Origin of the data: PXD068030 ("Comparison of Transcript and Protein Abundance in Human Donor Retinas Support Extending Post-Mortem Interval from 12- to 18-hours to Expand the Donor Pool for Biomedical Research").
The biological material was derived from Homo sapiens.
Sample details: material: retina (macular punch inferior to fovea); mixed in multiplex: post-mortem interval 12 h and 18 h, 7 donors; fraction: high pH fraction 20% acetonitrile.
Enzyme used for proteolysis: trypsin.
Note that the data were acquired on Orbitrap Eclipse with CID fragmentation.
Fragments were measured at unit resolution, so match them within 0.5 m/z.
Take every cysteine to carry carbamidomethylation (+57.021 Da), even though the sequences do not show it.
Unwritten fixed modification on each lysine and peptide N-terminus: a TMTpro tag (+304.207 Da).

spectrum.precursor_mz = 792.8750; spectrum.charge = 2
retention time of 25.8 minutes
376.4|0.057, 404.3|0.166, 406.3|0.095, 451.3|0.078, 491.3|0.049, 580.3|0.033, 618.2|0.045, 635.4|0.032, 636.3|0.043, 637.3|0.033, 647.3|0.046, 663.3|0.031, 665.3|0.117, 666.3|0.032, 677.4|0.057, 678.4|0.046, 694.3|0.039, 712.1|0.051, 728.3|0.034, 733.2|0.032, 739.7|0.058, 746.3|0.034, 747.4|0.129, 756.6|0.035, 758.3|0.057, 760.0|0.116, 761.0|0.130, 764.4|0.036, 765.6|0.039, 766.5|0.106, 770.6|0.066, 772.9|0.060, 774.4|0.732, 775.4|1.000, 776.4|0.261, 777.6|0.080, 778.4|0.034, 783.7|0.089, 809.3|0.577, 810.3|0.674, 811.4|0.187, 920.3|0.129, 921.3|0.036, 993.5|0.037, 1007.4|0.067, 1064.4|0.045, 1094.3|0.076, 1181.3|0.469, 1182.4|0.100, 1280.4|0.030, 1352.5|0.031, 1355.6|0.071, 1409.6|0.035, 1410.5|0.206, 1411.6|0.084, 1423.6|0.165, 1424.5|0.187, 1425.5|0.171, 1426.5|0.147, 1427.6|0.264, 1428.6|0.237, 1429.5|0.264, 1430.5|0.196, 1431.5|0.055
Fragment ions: 663.3: y(6); 920.3: y(8); 1007.4: y(9); 1094.3: y(10); 1181.3: y(11); 404.3: b(1); 491.3: b(2); 665.3: b(4); 993.5: b(7); 1064.4: b(8); 1410.5: b(11); 647.3: b(4)-H2O; 376.4: a(1); 783.7: precursor-H2O++; 666.3: b(4) isotope; 921.3: y(8) isotope; 1182.4: y(11) isotope; 1411.6: b(11) isotope
Candidates, best first: {"VSSSPCAACADR": "fairly confident, 90%"}
PTMs: only the fixed ones
Calculated mass: 1583.7357 Da
Precursor mass error: -0.1 ppm
Intensity explained: 21%
Backbone bonds with an ion: 8 of 11
Protein match: C->U-editing enzyme APOBEC-2 (APOBEC2, Q9Y235)
Position in protein: 123-134
Termini: one end was not made by the enzyme
Order taken from the database: P5-C6, C9-D11